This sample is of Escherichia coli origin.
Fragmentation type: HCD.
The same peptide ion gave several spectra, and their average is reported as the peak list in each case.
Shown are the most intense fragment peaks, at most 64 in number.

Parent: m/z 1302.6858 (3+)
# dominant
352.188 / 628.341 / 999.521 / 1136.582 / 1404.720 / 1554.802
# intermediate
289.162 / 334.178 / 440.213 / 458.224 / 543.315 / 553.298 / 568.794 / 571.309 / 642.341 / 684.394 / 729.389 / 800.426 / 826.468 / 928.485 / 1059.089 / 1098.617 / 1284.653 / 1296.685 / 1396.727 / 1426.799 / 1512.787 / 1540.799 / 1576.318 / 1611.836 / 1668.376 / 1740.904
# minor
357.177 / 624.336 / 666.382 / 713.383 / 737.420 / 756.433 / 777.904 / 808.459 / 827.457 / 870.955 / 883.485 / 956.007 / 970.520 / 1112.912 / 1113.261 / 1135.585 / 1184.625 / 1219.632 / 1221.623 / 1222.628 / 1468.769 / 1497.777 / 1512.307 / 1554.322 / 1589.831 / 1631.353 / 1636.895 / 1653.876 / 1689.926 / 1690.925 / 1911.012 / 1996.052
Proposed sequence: AGIDTIIAAGSKPGVIGDVMEGISVGTLFHAQATPLENR (prob. 0.99)
Modifications: none | Chemical formula: C171H281N47O55S | Calculated monoisotopic mass: 3905.0357 Da | Bond coverage: 23 of 38 | Source protein: Glutamate 5-kinase (proB, P0A7B5) | Order not fixed by the main ion series: A1-D4, P13-D18, V19-E21, G22-I23, L28-F29, P35-E37, N38-R39
Peak labels: 1404.720 y27++, 628.341 y5, 1554.802 y14, 1136.582 y10, 999.521 y9, 571.309 b6, 553.298 b6-H2O, 1540.799 y30++, 1611.836 y32++, 1740.904 y16, 928.485 y8, 458.224 b5, 1576.318 y31++, 729.389 y6, 289.162 y2, 1668.376 y33++, 684.394 b7, 800.426 y7, 1396.727 y12, 826.468 b9, 440.213 b5-H2O, 543.315 a6, 1296.685 prec-H2O+++, 1098.617 b12, 568.794 y10++, 870.955 y16++, 1911.012 y18, 357.177 b4, 1653.876 y15, 777.904 y14++, 1636.895 b18, 1135.585 y21++, 1468.769 y28++, 666.382 b7-H2O, 970.520 b11, 883.485 b10, 1497.777 y13, 737.420 b8-H2O, 956.007 y18++, 1996.052 b21, 808.459 b9-H2O, 1631.353 b34-NH3++